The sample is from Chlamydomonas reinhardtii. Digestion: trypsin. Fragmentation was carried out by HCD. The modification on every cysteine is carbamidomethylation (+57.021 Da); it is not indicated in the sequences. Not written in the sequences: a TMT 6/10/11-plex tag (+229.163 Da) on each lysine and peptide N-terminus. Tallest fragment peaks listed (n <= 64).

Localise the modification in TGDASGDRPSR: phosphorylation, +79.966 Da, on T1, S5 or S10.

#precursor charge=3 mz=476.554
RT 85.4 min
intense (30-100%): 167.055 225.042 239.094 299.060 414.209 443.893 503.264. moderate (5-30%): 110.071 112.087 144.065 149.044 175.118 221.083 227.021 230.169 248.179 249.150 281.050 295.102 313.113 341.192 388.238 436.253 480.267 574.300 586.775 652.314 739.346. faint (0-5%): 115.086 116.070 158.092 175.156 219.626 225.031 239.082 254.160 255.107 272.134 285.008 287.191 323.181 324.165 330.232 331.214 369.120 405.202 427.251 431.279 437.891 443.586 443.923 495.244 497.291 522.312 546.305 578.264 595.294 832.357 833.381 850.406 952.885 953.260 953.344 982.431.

Ion(s) b8++ at 495.244 and b7 at 833.381: match for S10, no match for S5. The ions b2 at 388.238, b3 at 503.264 and b4 at 574.300 fit S10 and not T1. Modified at S10: TGDASGDRPS[Phospho]R.

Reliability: confident
Peak identities:
| m/z | ion |
|---|---|
| 443.893 | parent-H3PO4+++ |
| 503.264 | b3 |
| 414.209 | y8-H3PO4++ |
| 249.150 | y4-H3PO4++ |
| 341.192 | y3-H3PO4 |
| 230.169 | tag ion |
| 574.300 | b4 |
| 175.118 | y1 |
| 112.087 | imm. R-NH3 |
| 388.238 | b2 |
| 158.092 | y1-NH3 |
| 546.305 | a4 |
| 495.244 | b8++ |
| 497.291 | y4-H3PO4 |
| 833.381 | b7 |
| 331.214 | b1 |